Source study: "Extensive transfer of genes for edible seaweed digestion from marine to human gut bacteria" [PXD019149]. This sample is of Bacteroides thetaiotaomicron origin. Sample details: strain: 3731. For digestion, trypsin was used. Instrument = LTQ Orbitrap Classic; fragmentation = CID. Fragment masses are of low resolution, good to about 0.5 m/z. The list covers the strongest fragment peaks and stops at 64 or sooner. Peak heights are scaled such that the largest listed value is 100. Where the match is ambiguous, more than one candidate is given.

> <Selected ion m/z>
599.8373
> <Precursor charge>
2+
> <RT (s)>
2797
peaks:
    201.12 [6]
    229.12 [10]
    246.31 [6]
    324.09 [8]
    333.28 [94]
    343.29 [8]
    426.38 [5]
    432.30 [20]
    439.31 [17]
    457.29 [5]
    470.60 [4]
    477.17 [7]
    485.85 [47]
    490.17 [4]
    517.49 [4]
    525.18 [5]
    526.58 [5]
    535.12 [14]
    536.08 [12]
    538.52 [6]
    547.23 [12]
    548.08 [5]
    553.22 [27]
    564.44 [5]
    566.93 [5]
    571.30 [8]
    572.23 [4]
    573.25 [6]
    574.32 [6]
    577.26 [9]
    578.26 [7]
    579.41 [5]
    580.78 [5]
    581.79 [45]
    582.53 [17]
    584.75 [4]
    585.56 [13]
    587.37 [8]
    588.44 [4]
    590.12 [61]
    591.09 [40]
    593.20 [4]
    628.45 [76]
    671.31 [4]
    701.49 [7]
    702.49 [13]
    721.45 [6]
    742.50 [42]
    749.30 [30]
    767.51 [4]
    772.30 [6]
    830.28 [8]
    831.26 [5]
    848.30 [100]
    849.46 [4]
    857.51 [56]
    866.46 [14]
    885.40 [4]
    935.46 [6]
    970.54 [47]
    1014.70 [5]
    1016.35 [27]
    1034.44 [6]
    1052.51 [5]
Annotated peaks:
* 333.28 = y3
* 628.45 = y6
* 857.51 = y8
* 485.85 = y9 2+
* 970.54 = y9
* 742.50 = y7
* 553.22 = b5-H2O
* 432.30 = y4
* 439.31 = b4-H2O
* 866.46 = b8
* 229.12 = b2
* 571.30 = b5
* 201.12 = a2
* 935.46 = b9-H2O
* 246.31 = y2
* 1052.51 = b10
* 457.29 = b4
* 767.51 = b7
Suggested sequence: EVLDNPVVSVK - 0.99
PTMs: none
Chemical formula: C53H91N13O18
Theoretical neutral mass: 1197.6605 Da
Precursor mass error: -0.4 ppm
Share of listed intensity explained: 46%
Bonds covered: 8 of 10
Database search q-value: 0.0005
Stretches of unproven order: E1-V2, P6-V7